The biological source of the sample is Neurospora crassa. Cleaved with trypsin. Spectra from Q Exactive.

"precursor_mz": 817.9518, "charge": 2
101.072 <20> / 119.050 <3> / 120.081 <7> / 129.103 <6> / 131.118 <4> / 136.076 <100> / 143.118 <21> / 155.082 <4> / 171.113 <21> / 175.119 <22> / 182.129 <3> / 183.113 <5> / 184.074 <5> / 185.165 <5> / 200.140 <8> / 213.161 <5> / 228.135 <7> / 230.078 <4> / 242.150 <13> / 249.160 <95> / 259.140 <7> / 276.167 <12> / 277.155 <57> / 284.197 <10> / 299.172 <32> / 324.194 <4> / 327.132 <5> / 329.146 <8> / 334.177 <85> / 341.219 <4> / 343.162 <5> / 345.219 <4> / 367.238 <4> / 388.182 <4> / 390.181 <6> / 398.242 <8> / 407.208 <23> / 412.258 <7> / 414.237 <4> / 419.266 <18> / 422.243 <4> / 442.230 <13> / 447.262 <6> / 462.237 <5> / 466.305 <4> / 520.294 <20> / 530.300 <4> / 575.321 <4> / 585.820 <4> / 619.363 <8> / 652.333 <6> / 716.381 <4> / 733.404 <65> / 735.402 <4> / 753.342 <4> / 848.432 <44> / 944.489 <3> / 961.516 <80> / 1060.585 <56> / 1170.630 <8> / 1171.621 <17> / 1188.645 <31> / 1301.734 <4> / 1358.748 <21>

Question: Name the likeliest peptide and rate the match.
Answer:
* YLGLQVLDNVIMTR	very high

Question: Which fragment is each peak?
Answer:
imm(Q)	101.072
imm(Y)	136.076
int LG-CO	143.118
int LG	171.113
y1	175.119
int VL-CO	185.165
int QV-CO	200.140
int VL	213.161
int QV	228.135
int DN	230.078
int LQ	242.150
a2	249.160
y2	276.167
b2	277.155
int LGL	284.197
int GLQ	299.172
int DNV	329.146
b3	334.177
int LQV	341.219
int LDN	343.162
y3-NH3	390.181
int GLQV	398.242
y3	407.208
int LGLQ	412.258
a4	419.266
int VLDN	442.230
b4	447.262
y4	520.294
b5	575.321
y10-H2O 2+	585.820
y5	619.363
y6-NH3	716.381
y6	733.404
y7	848.432
y8-NH3	944.489
y8	961.516
y9	1060.585
y10-H2O	1170.630
y10-NH3	1171.621
y10	1188.645
y11	1301.734
y12	1358.748